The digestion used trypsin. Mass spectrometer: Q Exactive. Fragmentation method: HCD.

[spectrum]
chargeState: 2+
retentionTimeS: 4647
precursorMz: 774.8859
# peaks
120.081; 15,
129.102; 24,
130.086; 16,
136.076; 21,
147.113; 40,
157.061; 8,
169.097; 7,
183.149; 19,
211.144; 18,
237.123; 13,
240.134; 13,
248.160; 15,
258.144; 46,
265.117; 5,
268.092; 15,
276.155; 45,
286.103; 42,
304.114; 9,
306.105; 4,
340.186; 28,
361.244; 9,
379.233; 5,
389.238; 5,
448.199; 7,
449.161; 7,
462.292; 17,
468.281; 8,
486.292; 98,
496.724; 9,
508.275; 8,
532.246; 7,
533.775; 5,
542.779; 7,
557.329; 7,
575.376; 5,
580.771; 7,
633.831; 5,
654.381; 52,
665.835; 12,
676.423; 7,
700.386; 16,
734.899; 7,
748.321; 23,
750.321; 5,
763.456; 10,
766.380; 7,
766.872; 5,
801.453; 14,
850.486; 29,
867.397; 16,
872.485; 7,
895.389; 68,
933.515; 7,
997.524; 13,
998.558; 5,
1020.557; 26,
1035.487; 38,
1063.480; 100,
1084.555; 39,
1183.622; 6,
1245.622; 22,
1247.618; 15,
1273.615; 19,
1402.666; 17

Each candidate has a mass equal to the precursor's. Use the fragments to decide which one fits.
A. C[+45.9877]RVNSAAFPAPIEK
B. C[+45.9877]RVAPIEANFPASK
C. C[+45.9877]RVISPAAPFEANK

Answer: A

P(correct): 99%
Assigned peaks:
120.081  imm(F)
129.102  y1-H2O
130.086  y1-NH3
147.113  y1
169.097  internal PA
183.149  internal PI-CO
211.144  internal PI
258.144  y2-H2O
276.155  y2
306.105  b2
340.186  internal PIE
379.233  internal PAPI
389.238  y3
448.199  b8^2
468.281  y4-H2O
486.292  y4
496.724  b9^2
508.275  internal PAPIE
532.246  b10^2
557.329  y5
580.771  b11^2
654.381  y6
700.386  y13^2
748.321  b7
766.380  parent-NH3^2
801.453  y7
867.397  a8
872.485  y8
895.389  b8
1035.487  a10
1063.480  b10
1245.622  a12
1273.615  b12
1402.666  b13
Probably co-isolated: DSTYSM[+15.9949]SSTLTLTK [z=2] - y2 248.160, b3 304.114, y3 361.244, y4 462.292, y5 575.376, y6 676.423, y7 763.456, y8 850.486, y9 997.524, y10 1084.555, y11 1247.618